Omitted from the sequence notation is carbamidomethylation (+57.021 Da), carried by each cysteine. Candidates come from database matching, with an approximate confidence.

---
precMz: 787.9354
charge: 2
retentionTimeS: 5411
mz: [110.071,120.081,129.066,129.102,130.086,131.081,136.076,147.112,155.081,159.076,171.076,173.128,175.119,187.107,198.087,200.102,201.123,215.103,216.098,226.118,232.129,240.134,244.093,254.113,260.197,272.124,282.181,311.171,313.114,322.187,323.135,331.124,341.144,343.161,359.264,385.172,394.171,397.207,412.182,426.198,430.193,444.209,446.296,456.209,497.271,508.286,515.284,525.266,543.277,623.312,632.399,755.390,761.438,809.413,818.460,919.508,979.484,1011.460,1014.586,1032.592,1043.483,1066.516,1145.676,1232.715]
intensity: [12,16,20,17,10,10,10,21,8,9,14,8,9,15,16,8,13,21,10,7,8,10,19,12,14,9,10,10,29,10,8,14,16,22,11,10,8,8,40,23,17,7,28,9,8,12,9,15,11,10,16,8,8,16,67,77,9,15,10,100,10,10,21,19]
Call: VDQSILTGESVSVLK
Certainty: 50%
Competing matches: VDQSILTGESVSVIK (50%)
Leucine and isoleucine cannot be told apart here.
Observed mass: 1573.856 Da
Marked peaks (first sequence):
1032.592: y_10
919.508: y_9
818.460: y_8
412.182: b_4-H2O
313.114: internal DQS-H2O
446.296: y_4
343.161: b_3
147.112: y_1
1145.676: y_11
215.103: b_2
1232.715: y_12
244.093: internal DQ
430.193: b_4
129.102: y_1-H2O
632.399: y_6
198.087: internal QS-H2O
187.107: a_2
525.266: b_5-H2O
260.197: y_2
331.124: internal DQS
201.123: internal SI
508.286: y_10-NH3^2+
543.277: b_5
359.264: y_3
130.086: y_1-NH3
131.081: internal TG-CO
1014.586: y_10-H2O
216.098: internal QS
515.284: a_5
159.076: internal TG
173.128: internal SI-CO
761.438: y_7
444.209: internal DQSI

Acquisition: Origin (species): Dicentrarchus labrax. Sample conditions: material: liver; time: 85 days of feeding. Proteins were proteolysed with trypsin. The instrument used was Q Exactive.